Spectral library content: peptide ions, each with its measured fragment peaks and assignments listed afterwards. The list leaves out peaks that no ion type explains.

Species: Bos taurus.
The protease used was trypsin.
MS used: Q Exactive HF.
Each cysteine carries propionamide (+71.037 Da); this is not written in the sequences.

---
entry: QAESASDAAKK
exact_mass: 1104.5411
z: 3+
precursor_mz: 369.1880
data:
- [84.045, 43, "Imm-E-H2O"]
- [84.081, 36, "Imm-K-NH3"]
- [88.040, 21, "Imm-D"]
- [101.071, 20, "a1"]
- [102.055, 59, "Imm-E"]
- [129.102, 100, "y1-H2O"]
- [130.087, 14, "y1-NH3"]
- [131.082, 35, "internal-SA-CO"]
- [147.113, 34, "y1"]
- [159.077, 35, "internal-SA"]
- [172.109, 10, "a2"]
- [173.092, 13, "internal-AE-CO"]
- [182.093, 17, "b2-H2O"]
- [183.077, 45, "b2-NH3"]
- [200.105, 9, "b2"]
- [200.140, 20, "internal-AK"]
- [201.088, 8, "internal-AE"]
- [203.067, 11, "internal-SD"]
- [209.145, 39, "y4²⁺"]
- [258.145, 9, "y5-NH3²⁺"]
- [266.658, 21, "y5²⁺"]
- [275.209, 22, "y2"]
- [310.174, 34, "y6²⁺"]
- [311.136, 8, "b3-H2O"]
- [312.118, 14, "b3-NH3"]
- [345.694, 26, "y7²⁺"]
- [346.245, 36, "y3"]
- [363.184, 28, "p-H2O³⁺"]
- [380.204, 13, "y8-H2O²⁺"]
- [389.210, 31, "y8²⁺"]
- [398.167, 35, "b4-H2O"]
- [416.178, 7, "b4"]
- [417.283, 46, "y4"]
- [444.724, 50, "y9-H2O²⁺"]
- [469.205, 27, "b5-H2O"]
- [480.225, 8, "b10²⁺"]
- [532.311, 45, "y5"]
- [556.231, 7, "b6-H2O"]
- [601.329, 9, "y6-H2O"]
- [619.341, 64, "y6"]
- [671.266, 11, "b7-H2O"]
- [690.380, 11, "y7"]
- [777.407, 7, "y8"]
Posterior probability: 99%

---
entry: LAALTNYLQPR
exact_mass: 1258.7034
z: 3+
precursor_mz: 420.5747
data:
- [101.071, 29, "Imm-Q"]
- [136.076, 100, "Imm-Y"]
- [157.133, 20, "a2"]
- [175.119, 16, "y1"]
- [185.127, 16, "b2"]
- [272.172, 40, "y2"]
- [400.229, 34, "y3"]
- [513.313, 55, "y4"]
Posterior probability: 99%

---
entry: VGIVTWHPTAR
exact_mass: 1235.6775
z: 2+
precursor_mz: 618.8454
data:
- [86.097, 100, "Imm-L/I"]
- [110.071, 15, "Imm-H"]
- [129.102, 28, "a2"]
- [143.118, 4, "internal-GI-CO"]
- [157.097, 6, "b2"]
- [159.091, 4, "Imm-W"]
- [171.112, 8, "internal-GI"]
- [173.128, 11, "internal-VT-CO"]
- [175.119, 22, "y1"]
- [185.164, 10, "internal-IV-CO"]
- [201.123, 9, "internal-VT"]
- [213.159, 4, "internal-IV"]
- [242.184, 4, "a3"]
- [270.181, 40, "b3"]
- [291.162, 5, "y5²⁺"]
- [324.143, 4, "internal-WH"]
- [341.253, 7, "a4"]
- [369.248, 5, "b4"]
- [371.226, 4, "internal-GIVT"]
- [384.198, 5, "y6²⁺"]
- [427.229, 4, "y4-NH3"]
- [434.724, 16, "y7²⁺"]
- [444.256, 63, "y4"]
- [484.257, 18, "y8²⁺"]
- [569.305, 11, "y10²⁺"]
- [581.313, 44, "y5"]
- [767.395, 35, "y6"]
- [868.441, 59, "y7"]
- [967.512, 25, "y8"]
Posterior probability: 99%